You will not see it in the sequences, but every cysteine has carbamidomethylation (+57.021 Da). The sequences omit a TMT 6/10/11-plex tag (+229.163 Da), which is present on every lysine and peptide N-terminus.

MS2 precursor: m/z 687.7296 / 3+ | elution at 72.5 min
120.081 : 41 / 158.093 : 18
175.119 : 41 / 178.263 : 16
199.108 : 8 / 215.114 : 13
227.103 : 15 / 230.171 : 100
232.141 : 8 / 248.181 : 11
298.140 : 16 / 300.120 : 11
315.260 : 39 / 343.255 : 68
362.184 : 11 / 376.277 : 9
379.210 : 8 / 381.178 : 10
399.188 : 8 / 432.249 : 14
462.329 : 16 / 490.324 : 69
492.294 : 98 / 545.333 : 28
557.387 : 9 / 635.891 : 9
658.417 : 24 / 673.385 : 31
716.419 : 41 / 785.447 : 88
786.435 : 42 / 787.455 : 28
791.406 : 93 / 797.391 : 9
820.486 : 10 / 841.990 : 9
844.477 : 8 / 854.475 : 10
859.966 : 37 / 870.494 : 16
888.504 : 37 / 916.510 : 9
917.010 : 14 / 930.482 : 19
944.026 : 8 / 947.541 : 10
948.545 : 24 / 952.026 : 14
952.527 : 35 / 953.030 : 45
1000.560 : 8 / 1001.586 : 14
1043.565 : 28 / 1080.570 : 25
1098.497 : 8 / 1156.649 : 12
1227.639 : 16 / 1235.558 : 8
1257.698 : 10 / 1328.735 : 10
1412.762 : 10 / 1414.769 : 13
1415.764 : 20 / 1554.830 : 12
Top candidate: LFPEATIIRPSDIFGR, very high
Modified residues: only the fixed ones
Calculated monoisotopic mass: 2060.1622 Da
Mass error: +2.3 ppm
Bond coverage: 11 of 15
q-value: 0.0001
Protein match: NADH dehydrogenase [ubiquinone] 1 alpha subcomplex subunit 9, mitochondrial (Ndufa9, G3GUK6)
Location: 194-209
Species: Cricetulus griseus
Precursor neutral mass: 2060.167 Da
Order not fixed by the main ion series: P3-E4, I8-R9, P10-D12
Ions assigned:
120.081 : 41 <immonium F> / 158.093 : 18 <y1-NH3>
175.119 : 41 <y1> / 178.263 : 16 <?>
199.108 : 8 <PE-CO internal> / 215.114 : 13 <y2-NH3>
227.103 : 15 <PE internal> / 230.171 : 100 <whole tag>
232.141 : 8 <y2> / 248.181 : 11 <?>
298.140 : 16 <PEA internal> / 300.120 : 11 <PSD internal>
315.260 : 39 <a1> / 343.255 : 68 <b1>
362.184 : 11 <y3-NH3> / 376.277 : 9 <?>
379.210 : 8 <y3> / 381.178 : 10 <?>
399.188 : 8 <PEAT internal> / 432.249 : 14 <?>
462.329 : 16 <a2> / 490.324 : 69 <b2>
492.294 : 98 <y4> / 545.333 : 28 <?>
557.387 : 9 <?> / 635.891 : 9 <b9++>
658.417 : 24 <?> / 673.385 : 31 <y12++>
716.419 : 41 <b4> / 785.447 : 88 <b12++>
786.435 : 42 <y14++> / 787.455 : 28 <b5>
791.406 : 93 <y7> / 797.391 : 9 <?>
820.486 : 10 <?> / 841.990 : 9 <b13++>
844.477 : 8 <?> / 854.475 : 10 <?>
859.966 : 37 <y15++> / 870.494 : 16 <b6-H2O>
888.504 : 37 <b6> / 916.510 : 9 <?>
917.010 : 14 <?> / 930.482 : 19 <y8-NH3>
944.026 : 8 <b15++> / 947.541 : 10 <?>
948.545 : 24 <?> / 952.026 : 14 <?>
952.527 : 35 <?> / 953.030 : 45 <?>
1000.560 : 8 <?> / 1001.586 : 14 <b7>
1043.565 : 28 <y9-NH3> / 1080.570 : 25 <?>
1098.497 : 8 <?> / 1156.649 : 12 <y10-NH3>
1227.639 : 16 <?> / 1235.558 : 8 <?>
1257.698 : 10 <y11-NH3> / 1328.735 : 10 <y12-NH3>
1412.762 : 10 <?> / 1414.769 : 13 <?>
1415.764 : 20 <?> / 1554.830 : 12 <y14-NH3>

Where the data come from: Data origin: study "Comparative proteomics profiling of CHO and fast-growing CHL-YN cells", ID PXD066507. This sample is of Cricetulus griseus origin. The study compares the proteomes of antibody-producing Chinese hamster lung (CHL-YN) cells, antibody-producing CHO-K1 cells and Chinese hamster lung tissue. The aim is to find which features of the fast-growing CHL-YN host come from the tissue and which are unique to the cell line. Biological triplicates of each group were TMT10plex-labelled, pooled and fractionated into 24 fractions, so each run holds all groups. Sample details: tmt channels: CHO-K1-IgG cells, CHL-YN-IgG cells, lung tissue (triplicates); fraction: 24. Protease for the digest: trypsin. Instrument used: Orbitrap Fusion Lumos. Fragmentation used: HCD.